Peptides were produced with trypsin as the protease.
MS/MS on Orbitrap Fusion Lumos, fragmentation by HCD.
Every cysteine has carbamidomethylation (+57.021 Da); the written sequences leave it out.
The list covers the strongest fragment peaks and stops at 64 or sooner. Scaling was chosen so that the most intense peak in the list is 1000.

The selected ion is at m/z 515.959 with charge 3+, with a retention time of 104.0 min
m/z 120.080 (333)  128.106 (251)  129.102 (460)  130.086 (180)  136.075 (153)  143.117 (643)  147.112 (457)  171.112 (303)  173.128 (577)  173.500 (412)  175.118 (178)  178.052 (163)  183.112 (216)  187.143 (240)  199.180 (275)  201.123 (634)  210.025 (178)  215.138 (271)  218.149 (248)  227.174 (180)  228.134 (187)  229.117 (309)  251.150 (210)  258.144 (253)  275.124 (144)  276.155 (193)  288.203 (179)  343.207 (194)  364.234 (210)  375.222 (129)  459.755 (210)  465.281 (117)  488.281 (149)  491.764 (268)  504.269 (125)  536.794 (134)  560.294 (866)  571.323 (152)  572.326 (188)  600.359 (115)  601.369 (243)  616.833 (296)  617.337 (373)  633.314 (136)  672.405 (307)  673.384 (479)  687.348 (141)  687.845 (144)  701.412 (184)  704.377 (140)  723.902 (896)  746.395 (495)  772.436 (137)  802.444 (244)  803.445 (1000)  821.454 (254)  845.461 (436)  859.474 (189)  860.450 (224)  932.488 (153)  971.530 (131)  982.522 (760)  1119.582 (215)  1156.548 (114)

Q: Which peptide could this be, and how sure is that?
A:
1) VTLLHHVLEEVEK (very high, 99%)

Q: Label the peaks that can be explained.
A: 147.112 [y1], 276.155 [y2], 375.222 [y3], 504.269 [y4], 633.314 [y5], 746.395 [y6], 845.461 [y7], 982.522 [y8], 491.764 [y8^2], 1119.582 [y9], 560.294 [y9^2], 616.833 [y10^2], 673.384 [y11^2], 723.902 [y12^2], 201.123 [b2], 701.412 [b6], 129.102 [y1-18], 130.086 [y1-17], 258.144 [y2-18], 183.112 [b2-18], 173.128 [a2], 187.143 [internal TL-28], 199.180 [internal LL-28], 215.138 [internal TL], 227.174 [internal LL], 229.117 [internal EV], 251.150 [internal LH], 275.124 [internal HH], 364.234 [internal LLH], 465.281 [internal TLLH], 617.337 [y10^2 13C]